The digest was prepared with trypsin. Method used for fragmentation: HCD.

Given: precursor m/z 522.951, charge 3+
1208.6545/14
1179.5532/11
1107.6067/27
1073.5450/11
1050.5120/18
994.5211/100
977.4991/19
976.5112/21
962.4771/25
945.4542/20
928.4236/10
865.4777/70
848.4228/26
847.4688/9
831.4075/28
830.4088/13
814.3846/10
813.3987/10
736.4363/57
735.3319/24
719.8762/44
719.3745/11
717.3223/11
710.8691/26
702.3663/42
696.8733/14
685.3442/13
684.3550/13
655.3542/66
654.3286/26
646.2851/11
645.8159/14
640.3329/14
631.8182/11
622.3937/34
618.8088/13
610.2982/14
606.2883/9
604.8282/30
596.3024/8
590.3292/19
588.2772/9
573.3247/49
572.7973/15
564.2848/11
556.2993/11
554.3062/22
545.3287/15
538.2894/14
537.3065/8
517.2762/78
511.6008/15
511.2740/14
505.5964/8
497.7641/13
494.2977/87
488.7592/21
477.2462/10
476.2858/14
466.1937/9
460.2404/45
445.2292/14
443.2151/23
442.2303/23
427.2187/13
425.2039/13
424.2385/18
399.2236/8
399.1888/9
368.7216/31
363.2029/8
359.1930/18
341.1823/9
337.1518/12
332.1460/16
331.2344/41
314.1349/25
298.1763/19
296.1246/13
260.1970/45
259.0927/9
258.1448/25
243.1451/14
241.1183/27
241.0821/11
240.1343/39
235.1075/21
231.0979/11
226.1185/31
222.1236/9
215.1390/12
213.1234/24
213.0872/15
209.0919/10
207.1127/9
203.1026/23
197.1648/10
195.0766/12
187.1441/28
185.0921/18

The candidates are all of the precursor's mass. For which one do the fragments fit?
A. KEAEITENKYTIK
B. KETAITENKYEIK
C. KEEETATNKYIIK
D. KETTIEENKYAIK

D (KETTIEENKYAIK). The number of matched b and y ions is 6 for A, 9 for B, 7 for C and 26 for D.

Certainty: very strong, 99%
What each peak is: 185.0921 (int TT-H2O), 187.1441 (int TI-CO), 203.1026 (int TT), 207.1127 (int YA-CO), 213.0872 (int ET-H2O), 215.1390 (int TI), 231.0979 (int ET), 235.1075 (int YA), 240.1343 (b2-H2O), 241.0821 (int EE-H2O), 241.1183 (b2-NH3), 243.1451 (int NK), 258.1448 (b2), 259.0927 (int EE), 260.1970 (y2), 314.1349 (int ETT-H2O), 331.2344 (y3), 332.1460 (int ETT), 341.1823 (b3-H2O), 359.1930 (b3), 363.2029 (int KYA), 368.7216 (y6^2+), 424.2385 (y7-H2O^2+), 442.2303 (b4-H2O), 443.2151 (b4-NH3), 445.2292 (int ETTI), 460.2404 (b4), 476.2858 (y4-H2O), 477.2462 (int NKYA), 488.7592 (y8-H2O^2+), 494.2977 (y4), 497.7641 (y8^2+), 517.2762 (p-NH3^3+), 545.3287 (a5), 554.3062 (y9^2+), 556.2993 (b5-NH3), 573.3247 (b5), 604.8282 (y10^2+), 610.2982 (b10-NH3^2+), 618.8088 (b10^2+), 622.3937 (y5), 645.8159 (b11-NH3^2+), 654.3286 (b11^2+), 655.3542 (y11^2+), 684.3550 (b6-H2O), 685.3442 (b6-NH3), 702.3663 (b6), 710.8691 (b12^2+), 719.8762 (y12^2+), 736.4363 (y6), 813.3987 (b7-H2O), 814.3846 (b7-NH3), 831.4075 (b7), 847.4688 (y7-H2O), 865.4777 (y7), 928.4236 (b8-NH3), 945.4542 (b8), 976.5112 (y8-H2O), 977.4991 (y8-NH3), 994.5211 (y8), 1073.5450 (b9), 1107.6067 (y9), 1208.6545 (y10)